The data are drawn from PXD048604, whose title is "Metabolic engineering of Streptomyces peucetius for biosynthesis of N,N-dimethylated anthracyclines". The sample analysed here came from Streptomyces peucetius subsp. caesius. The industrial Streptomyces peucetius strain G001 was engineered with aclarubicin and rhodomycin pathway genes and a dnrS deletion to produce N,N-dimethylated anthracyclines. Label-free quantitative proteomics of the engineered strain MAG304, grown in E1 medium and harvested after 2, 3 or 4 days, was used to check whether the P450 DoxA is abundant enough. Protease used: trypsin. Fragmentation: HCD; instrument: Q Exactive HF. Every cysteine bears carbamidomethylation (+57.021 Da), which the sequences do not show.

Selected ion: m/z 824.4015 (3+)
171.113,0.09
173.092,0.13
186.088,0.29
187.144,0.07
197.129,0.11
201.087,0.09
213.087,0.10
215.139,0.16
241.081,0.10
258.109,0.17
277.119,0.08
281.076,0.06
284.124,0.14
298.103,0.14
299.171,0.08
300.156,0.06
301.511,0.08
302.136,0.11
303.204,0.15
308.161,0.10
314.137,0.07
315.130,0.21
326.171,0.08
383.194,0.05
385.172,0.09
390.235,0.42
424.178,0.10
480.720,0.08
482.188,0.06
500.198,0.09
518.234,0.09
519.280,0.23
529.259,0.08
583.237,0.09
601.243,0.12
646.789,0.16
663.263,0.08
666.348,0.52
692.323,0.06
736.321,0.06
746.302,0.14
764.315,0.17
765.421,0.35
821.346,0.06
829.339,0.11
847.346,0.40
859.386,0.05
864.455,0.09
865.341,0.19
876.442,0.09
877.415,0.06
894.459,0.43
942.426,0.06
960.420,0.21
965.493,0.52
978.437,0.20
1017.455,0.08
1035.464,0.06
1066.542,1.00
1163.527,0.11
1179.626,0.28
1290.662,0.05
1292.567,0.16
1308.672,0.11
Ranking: {"TPDASEYTLGQEITAEVFESGVK": 0.99}
Mods: none | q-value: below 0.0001
Assigned peaks:
171.113,0.09 a(2)
173.092,0.13 int(TA)
186.088,0.29 int(GQ)
187.144,0.07 int(TL-CO)
197.129,0.11 int(TL-H2O)
201.087,0.09 int(AE)
213.087,0.10 int(PD)
215.139,0.16 int(TL)
241.081,0.10 none
258.109,0.17 int(QE)
277.119,0.08 int(FE)
281.076,0.06 none
284.124,0.14 int(PDA)
298.103,0.14 none
299.171,0.08 int(LGQ)
300.156,0.06 int(AEV)
301.511,0.08 none
302.136,0.11 int(TAE)
303.204,0.15 y(3)
308.161,0.10 none
314.137,0.07 b(3)
315.130,0.21 int(GQE)
326.171,0.08 none
383.194,0.05 none
385.172,0.09 b(4)
390.235,0.42 y(4)
424.178,0.10 none
480.720,0.08 none
482.188,0.06 none
500.198,0.09 int(PDASE)
518.234,0.09 none
519.280,0.23 y(5)
529.259,0.08 none
583.237,0.09 b(6)-H2O
601.243,0.12 b(6)
646.789,0.16 none
663.263,0.08 int(PDASEY)
666.348,0.52 y(6)
692.323,0.06 none
736.321,0.06 a(7)
746.302,0.14 b(7)-H2O
764.315,0.17 b(7)
765.421,0.35 y(7)
821.346,0.06 none
829.339,0.11 none
847.346,0.40 b(8)-H2O
859.386,0.05 none
864.455,0.09 none
865.341,0.19 none
876.442,0.09 y(8)-H2O
877.415,0.06 none
894.459,0.43 y(8)
942.426,0.06 none
960.420,0.21 none
965.493,0.52 y(9)
978.437,0.20 b(9)
1017.455,0.08 b(10)-H2O
1035.464,0.06 b(10)
1066.542,1.00 y(10)
1163.527,0.11 b(11)
1179.626,0.28 y(11)
1290.662,0.05 y(12)-H2O
1292.567,0.16 b(12)
1308.672,0.11 y(12)